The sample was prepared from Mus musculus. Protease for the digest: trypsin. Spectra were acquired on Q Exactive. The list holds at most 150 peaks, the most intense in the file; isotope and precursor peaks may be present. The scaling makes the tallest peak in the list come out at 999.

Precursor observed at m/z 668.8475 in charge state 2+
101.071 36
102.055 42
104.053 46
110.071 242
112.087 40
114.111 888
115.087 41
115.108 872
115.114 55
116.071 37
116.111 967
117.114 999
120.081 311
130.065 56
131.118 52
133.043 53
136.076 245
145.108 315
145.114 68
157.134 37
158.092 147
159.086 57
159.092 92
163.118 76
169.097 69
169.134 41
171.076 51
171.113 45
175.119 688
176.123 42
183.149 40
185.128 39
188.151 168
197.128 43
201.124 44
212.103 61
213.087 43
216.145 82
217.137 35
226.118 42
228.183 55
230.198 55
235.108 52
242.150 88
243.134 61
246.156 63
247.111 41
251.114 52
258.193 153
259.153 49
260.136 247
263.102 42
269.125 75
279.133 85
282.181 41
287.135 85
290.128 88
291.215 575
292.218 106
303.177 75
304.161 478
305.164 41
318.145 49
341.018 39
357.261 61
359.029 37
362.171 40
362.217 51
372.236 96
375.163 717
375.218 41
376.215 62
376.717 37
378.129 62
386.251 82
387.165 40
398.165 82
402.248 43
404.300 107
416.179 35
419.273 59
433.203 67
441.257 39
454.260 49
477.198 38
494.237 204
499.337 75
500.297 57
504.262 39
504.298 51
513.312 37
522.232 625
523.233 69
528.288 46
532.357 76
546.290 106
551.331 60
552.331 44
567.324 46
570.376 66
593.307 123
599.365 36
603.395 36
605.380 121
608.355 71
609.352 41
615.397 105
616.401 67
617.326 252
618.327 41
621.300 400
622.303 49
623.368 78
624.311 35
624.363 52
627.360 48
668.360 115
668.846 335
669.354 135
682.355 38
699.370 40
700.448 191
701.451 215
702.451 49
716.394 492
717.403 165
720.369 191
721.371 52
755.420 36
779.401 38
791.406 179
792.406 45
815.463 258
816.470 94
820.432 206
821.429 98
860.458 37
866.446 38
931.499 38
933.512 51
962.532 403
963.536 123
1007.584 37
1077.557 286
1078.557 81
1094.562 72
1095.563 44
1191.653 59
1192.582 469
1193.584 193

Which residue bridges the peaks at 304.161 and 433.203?
Between the peaks lies a gap of 129.042, matching glutamate (E), for which the residue mass is 129.043.

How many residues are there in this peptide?
Residues: 10.

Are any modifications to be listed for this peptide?
Yes. Mods: an iTRAQ 4-plex tag on the N-terminus.

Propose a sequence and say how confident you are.
(itraq4)-DDFVVALEER [99%]

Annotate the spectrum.
175.119 y1+; 304.161 y2+; 433.203 y3+; 546.290 y4+; 617.326 y5+; 716.394 y6+; 815.463 y7+; 962.532 y8+; 1077.557 y9+; 260.136 b1+; 375.163 b2+; 522.232 b3+; 621.300 b4+; 720.369 b5+; 791.406 b6+; 158.092 y1-NH3+; 287.135 y2-NH3+; 416.179 y3-NH3+; 699.370 y6-NH3+; 494.237 a3+; 593.307 a4+; 668.846 parent++; 157.134 int. AL-CO; 171.113 int. VA; 185.128 int. AL; 235.108 int. DF-CO; 243.134 int. LE; 263.102 int. DF; 362.171 int. DFV; 102.055 immonium E; 112.087 immonium R-NH3; 120.081 immonium F; 145.108 intact tag; 114.111 tag reporter; 115.108 tag reporter; 115.114 tag reporter; 116.111 tag reporter; 117.114 tag reporter; 176.123 y1+ 13C; 305.164 y2+ 13C; 523.233 b3+ 13C; 618.327 y5+ 13C; 622.303 b4+ 13C; 669.354 parent++ 13C; 717.403 y6+ 13C; 721.371 b5+ 13C; 792.406 b6+ 13C; 816.470 y7+ 13C; 963.536 y8+ 13C; 1078.557 y9+ 13C

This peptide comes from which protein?
Ankyrin repeat and EF-hand domain-containing protein 1 (Ankef1, Q9D2J7), residues 357 to 366.